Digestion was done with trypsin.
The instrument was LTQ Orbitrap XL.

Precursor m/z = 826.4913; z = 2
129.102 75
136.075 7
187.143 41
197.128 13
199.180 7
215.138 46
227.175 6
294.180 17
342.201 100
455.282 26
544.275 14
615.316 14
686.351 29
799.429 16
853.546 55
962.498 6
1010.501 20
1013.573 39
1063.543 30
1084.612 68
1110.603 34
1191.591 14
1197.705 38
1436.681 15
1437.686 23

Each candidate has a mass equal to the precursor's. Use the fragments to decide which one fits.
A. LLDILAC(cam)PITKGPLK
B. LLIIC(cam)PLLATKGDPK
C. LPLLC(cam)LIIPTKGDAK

LLDILAC(cam)PITKGPLK, choice A.

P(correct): 99%
Fragment ions:
342.201 → b3
129.102 → y1-H2O
1084.612 → y10
853.546 → y8
1013.573 → y9
1197.705 → y11
1110.603 → b10
455.282 → b4
799.429 → b7
199.180 → a2
227.175 → b2
Likely interfering peptide: LTSSAQTYLAASYKF [z=2] - b2 215.138, y2 294.180, y4 544.275, y6 686.351, y8 962.498, y9 1063.543, y10 1191.591